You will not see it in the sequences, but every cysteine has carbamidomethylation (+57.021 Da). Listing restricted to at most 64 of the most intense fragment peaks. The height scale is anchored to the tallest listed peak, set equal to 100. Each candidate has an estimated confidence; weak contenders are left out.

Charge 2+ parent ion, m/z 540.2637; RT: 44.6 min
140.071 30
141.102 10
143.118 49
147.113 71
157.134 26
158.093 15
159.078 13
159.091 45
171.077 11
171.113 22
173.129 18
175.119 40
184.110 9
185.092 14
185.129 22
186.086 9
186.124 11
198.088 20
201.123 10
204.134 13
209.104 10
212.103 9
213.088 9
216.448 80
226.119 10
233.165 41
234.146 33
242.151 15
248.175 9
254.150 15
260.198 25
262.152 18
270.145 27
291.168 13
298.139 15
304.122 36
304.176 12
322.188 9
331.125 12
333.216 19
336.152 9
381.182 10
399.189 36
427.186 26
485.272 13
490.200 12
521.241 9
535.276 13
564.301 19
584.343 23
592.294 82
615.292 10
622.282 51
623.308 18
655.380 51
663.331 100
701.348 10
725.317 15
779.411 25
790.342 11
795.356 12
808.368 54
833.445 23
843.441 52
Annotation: 147.11: y1, 159.08: b2, 159.09: imm. W, 254.15: b3-H2O, 521.24: y4, 622.28: y5, 790.34: y6-H2O, 808.37: y6
Peptide: ASLWTNMEK
Estimated probability: 99%
Formula: C47H74N12O15S; Monoisotopic mass: 1078.5117 Da; Precursor error: +1.0 ppm; Bond coverage: 5 of 8; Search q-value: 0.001; Protein's organism: Bos taurus; Neutral mass: 1078.513 Da
Likely interfering peptide: KADIGVAMGIAGSDVSK (3+), giving 234.15: y2, 333.22: y3, 485.27: b5, 535.28: y5, 584.34: b6, 592.29: y6, 655.38: b7, 663.33: y7, 833.45: y9, 843.44: b9

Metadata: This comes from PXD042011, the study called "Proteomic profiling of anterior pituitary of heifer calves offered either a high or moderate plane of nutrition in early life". Taxonomy: Bos taurus. Sample details: material: anterior pituitary; treatment: high plane of nutrition; time: 21 weeks of age. Enzyme used for proteolysis: trypsin. The fragmentation method was HCD, and the measurements were made on Q Exactive HF.